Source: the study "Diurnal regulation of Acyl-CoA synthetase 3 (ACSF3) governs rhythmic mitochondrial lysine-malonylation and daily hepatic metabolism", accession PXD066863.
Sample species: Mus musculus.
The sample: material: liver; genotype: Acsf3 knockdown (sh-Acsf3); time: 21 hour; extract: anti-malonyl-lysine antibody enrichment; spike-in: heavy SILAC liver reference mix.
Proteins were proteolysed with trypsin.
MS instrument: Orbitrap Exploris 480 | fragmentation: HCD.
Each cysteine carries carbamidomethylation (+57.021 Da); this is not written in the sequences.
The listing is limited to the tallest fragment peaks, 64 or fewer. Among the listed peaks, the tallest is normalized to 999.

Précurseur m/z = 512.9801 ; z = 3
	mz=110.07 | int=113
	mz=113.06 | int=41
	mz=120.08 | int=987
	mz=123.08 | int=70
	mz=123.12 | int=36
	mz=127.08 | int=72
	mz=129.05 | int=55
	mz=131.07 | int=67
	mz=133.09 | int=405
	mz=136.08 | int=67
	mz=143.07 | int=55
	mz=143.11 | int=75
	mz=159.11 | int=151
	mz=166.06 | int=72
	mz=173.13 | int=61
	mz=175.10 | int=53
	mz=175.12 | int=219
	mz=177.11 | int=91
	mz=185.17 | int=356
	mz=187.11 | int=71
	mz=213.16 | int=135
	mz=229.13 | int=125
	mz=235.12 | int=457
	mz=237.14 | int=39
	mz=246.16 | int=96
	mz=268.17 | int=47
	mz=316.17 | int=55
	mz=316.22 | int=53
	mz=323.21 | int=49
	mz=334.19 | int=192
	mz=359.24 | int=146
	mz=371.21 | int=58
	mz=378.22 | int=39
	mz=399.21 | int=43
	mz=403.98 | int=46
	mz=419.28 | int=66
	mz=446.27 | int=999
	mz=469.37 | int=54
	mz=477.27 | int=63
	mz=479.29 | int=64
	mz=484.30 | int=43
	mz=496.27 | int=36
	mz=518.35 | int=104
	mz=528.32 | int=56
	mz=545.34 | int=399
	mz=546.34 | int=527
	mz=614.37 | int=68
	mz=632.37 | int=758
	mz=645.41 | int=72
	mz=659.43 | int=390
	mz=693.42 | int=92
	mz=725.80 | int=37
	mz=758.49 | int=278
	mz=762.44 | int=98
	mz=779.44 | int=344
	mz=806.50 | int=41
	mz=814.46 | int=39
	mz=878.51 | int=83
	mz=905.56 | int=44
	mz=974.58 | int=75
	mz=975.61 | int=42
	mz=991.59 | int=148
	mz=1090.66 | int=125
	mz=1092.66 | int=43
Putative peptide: VLPHVLVFSVSIAR [99%]
PTMs: none | Formula: C73H121N19O17 | Error: -0.2 ppm | Explained intensity: 75% | Bond coverage: 12 of 13 | Protein match: Protein-glucosylgalactosylhydroxylysine glucosidase (Pgghg, Q8BP56) | Position in protein: 108-121
Fragment matches: 110.07: H immonium, 120.08: F immonium, 159.11: internal-SV-CO, 175.12: y1, 185.17: a2, 187.11: internal-SV, 213.16: b2, 229.13: y2-NH3, 235.12: internal-PH, 237.14: internal-HV, 246.16: y2, 334.19: internal-PHV, 359.24: y3, 446.27: y4, 518.35: a5, 545.34: y5, 546.34: b5, 614.37: y11++, 632.37: y6, 659.43: b6, 758.49: b7, 779.44: y7, 878.51: y8, 905.56: b8, 974.58: b9-H2O, 991.59: y9, 1090.66: y10